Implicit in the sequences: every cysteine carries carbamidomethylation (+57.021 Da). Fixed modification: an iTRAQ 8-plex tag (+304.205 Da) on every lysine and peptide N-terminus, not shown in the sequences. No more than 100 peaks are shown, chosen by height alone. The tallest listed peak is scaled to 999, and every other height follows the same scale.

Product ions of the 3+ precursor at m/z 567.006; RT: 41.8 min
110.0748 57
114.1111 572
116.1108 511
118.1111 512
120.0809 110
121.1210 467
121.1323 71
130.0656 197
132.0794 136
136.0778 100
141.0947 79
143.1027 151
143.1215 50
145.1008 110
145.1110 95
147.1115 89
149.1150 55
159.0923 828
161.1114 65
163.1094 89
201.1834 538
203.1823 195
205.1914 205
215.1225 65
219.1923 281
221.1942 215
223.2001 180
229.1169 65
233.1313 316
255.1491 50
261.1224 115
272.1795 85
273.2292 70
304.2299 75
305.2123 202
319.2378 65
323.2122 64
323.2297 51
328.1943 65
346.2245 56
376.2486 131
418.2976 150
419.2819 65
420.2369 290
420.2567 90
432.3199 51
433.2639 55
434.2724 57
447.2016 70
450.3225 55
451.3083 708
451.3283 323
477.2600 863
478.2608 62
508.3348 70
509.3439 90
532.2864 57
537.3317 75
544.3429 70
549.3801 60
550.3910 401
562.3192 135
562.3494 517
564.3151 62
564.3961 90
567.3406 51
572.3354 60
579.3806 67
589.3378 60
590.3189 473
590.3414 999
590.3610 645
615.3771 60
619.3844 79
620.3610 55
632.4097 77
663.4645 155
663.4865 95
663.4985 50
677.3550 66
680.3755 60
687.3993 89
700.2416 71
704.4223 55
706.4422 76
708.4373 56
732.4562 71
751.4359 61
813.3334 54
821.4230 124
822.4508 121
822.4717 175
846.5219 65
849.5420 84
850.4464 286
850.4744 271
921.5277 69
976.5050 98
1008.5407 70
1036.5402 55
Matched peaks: 451.31 [y1]; 550.39 [y2]; 663.46 [y3]; 849.54 [y4]; 420.24 [b1]; 477.26 [b2]; 590.34 [b3]; 687.40 [b4]; 850.47 [b5]; 1036.54 [b6]; 572.34 [b3-H2O]; 562.35 [a3]; 1008.54 [a6]; 447.20 [PYW internal]; 136.08 [immonium Y]; 159.09 [immonium W]; 305.21 [cleaved tag]; 114.11 [reporter ion]; 116.11 [reporter ion]; 118.11 [reporter ion]; 121.12 [reporter ion]; 478.26 [b2 iso1]
Proposed peptide: DGIPYWIVK [firm]
Modifications: only the fixed ones; Intensity explained: 47%; Bonds covered: 8 of 8; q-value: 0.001; Precursor neutral mass: 1697.996 Da

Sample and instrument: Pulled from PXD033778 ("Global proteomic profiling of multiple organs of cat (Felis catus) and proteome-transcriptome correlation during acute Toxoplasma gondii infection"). The sample was taken from Felis catus. Recorded for this sample: time: 7 days post-infection. Enzymatic digestion was performed using trypsin. The instrument used was TripleTOF 5600.